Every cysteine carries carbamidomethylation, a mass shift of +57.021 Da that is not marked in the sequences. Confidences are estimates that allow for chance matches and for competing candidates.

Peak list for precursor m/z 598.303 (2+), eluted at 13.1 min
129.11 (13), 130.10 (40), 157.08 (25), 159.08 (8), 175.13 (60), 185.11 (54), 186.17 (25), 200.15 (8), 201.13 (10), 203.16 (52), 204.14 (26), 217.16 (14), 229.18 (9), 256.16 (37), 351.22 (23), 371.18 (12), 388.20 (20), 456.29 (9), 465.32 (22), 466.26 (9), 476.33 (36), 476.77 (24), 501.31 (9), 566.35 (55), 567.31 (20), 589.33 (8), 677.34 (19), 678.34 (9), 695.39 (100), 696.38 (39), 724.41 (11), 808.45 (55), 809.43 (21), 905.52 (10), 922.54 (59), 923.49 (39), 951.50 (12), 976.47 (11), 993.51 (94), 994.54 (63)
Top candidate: TTANIETNFGK (99%)
Modified residues: none
Theoretical neutral mass: 1194.5881 Da
Backbone bonds with an ion: 8 of 10
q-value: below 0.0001
Neutral mass: 1194.591 Da
Peak assignments:
129.11 13 y(1)-H2O
130.10 40 y(1)-NH3
157.08 25 unassigned
159.08 8 unassigned
175.13 60 a(2)
185.11 54 b(2)-H2O
186.17 25 unassigned
200.15 8 unassigned
201.13 10 unassigned
203.16 52 b(2)
204.14 26 y(2)
217.16 14 unassigned
229.18 9 unassigned
256.16 37 b(3)-H2O
351.22 23 y(3)
371.18 12 b(4)-NH3
388.20 20 b(4)
456.29 9 unassigned
465.32 22 y(4)
466.26 9 y(4)+i
476.33 36 unassigned
476.77 24 unassigned
501.31 9 b(5)
566.35 55 y(5)
567.31 20 y(5)+i
589.33 8 parent-H2O²⁺
677.34 19 y(6)-H2O
678.34 9 unassigned
695.39 100 y(6)
696.38 39 y(6)+i
724.41 11 unassigned
808.45 55 y(7)
809.43 21 y(7)+i
905.52 10 y(8)-NH3
922.54 59 y(8)
923.49 39 y(8)+i
951.50 12 unassigned
976.47 11 y(9)-NH3
993.51 94 y(9)
994.54 63 y(9)+i

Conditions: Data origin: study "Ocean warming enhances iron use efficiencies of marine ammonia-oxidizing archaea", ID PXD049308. The sample under study is from Nitrosopumilus maritimus SCM1. Sample conditions: strain: SCM1; material: whole cells; medium: trace metal clean medium with 1 mM ammonia. Proteins were cut into peptides with trypsin. Data were collected on Orbitrap Fusion. MS2 resolution: low (0.5 m/z tolerance).